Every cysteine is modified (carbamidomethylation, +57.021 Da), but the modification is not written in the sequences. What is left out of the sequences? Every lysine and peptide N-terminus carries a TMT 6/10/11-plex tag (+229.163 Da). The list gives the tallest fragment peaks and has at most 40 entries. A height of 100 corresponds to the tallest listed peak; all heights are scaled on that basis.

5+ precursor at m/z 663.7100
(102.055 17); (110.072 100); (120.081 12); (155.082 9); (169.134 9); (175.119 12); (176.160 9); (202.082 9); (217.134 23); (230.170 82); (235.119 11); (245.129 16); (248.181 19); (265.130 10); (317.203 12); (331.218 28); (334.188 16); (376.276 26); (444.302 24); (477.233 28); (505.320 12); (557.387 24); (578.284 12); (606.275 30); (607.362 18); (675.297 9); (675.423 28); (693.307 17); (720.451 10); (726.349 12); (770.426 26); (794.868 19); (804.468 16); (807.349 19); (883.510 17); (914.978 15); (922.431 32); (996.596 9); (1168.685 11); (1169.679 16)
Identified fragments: 376.276 = y1, 505.320 = y2, 675.423 = y4, 804.468 = y5, 794.868 = y11++, 922.431 = y14++, 726.349 = y17+++, 317.203 = b1, 477.233 = b2, 606.275 = b3, 693.307 = b4, 807.349 = b5, 675.297 = b4-H2O, 578.284 = a3, 155.082 = PG internal, 202.082 = SN internal, 217.134 = PF-CO internal, 235.119 = HP internal, 245.129 = PF internal, 334.188 = PVH internal, 102.055 = immonium E, 110.072 = immonium H, 120.081 = immonium F, 230.170 = whole tag
Proposed peptide: SCESNSPFPVHPGTPECCTHEGLEK 0.99
PTMs: only the fixed ones
Chemical formula: C134[13C]8H218N36[15N]2O47S3
Precursor mass error: -2.2 ppm
Bonds covered: 12 of 24
Measured neutral mass: 3313.514 Da
Order not shown by the fragments: S6-F8, P9-H11, P12-T14, P15-H20, G22-L23

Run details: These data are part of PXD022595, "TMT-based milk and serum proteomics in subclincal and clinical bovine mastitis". Organism of origin: Bos taurus. BCA protein assay; 35 µg protein reduced (DTT), alkylated (IAA), acetone-precipitated, trypsin-digested; TMT sixplex labelling with pooled internal standard; DDA LC-MS/MS on Q Exactive. Sample details: material: serum. The sample was digested using trypsin. The peptides were measured on Q Exactive.